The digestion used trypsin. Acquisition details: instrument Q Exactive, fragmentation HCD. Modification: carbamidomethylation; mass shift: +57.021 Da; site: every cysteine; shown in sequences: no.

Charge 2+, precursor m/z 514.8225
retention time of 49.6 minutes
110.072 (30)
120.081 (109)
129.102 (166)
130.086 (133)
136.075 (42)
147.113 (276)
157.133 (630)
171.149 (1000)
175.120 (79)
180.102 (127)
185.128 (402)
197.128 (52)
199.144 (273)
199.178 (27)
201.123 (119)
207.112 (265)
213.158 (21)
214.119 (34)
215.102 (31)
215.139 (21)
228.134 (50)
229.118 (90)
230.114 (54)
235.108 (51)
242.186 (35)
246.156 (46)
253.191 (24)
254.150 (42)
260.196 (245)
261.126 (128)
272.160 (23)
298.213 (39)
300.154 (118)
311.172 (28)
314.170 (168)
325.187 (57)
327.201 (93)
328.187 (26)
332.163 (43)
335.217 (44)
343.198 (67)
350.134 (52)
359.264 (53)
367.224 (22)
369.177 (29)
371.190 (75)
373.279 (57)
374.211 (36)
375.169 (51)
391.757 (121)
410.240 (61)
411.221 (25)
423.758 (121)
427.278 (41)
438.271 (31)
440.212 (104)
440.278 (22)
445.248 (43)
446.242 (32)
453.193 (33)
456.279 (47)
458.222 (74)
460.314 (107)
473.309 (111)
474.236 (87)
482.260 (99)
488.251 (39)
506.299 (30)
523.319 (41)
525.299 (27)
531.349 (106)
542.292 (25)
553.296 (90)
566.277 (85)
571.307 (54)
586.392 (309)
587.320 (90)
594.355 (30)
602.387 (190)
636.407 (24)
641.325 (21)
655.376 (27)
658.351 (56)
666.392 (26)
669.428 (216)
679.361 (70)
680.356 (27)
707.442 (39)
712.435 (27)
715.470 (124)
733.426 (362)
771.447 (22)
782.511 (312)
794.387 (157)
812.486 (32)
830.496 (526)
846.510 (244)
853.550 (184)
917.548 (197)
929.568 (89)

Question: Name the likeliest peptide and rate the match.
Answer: VVDLAASLLK
ID confidence: 99%
Other contenders: n/a

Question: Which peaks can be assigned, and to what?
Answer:
129.102 → y1-H2O
130.086 → y1-NH3
147.113 → y1
171.149 → a2
199.144 → b2
230.114 → int(AAS)
242.186 → y2-H2O
254.150 → int(ASL-H2O)
260.196 → y2
272.160 → int(ASL)
300.154 → int(DLA)
314.170 → b3
328.187 → int(VDL)
343.198 → int(LAAS)
371.190 → int(DLAA)
373.279 → y3
456.279 → y9-H2O++
460.314 → y4
531.349 → y5
602.387 → y6
715.470 → y7
812.486 → y8-H2O
830.496 → y8
929.568 → y9